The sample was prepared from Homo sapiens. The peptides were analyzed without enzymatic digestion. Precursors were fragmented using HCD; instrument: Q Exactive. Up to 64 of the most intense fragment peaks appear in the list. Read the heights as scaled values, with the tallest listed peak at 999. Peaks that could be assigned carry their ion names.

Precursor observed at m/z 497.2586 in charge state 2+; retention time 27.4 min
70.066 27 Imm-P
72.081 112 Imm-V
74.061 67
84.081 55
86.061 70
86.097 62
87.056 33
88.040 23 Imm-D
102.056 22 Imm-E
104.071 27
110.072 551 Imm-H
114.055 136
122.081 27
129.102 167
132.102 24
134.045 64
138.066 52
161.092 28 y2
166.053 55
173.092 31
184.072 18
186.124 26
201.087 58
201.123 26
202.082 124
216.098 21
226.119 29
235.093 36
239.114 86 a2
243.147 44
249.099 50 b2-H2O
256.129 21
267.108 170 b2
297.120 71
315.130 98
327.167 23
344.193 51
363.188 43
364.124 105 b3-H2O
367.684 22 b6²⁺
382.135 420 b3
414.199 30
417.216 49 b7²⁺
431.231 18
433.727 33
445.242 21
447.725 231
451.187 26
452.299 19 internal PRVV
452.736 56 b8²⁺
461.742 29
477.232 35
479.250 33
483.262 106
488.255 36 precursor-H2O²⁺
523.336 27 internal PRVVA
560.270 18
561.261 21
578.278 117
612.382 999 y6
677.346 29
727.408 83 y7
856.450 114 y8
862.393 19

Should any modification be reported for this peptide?
Nope.

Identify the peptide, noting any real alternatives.
  HEDPRVVAA (confidence 99%)

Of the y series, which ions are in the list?
y2, y6, y7 and y8.

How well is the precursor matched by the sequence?
Error in ppm: -1.3 (calculated m/z 497.2592).

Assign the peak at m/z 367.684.
The peak at m/z 367.684 is the ion b6²⁺, which here means the first 6 residues (HEDPRV), charge 2+.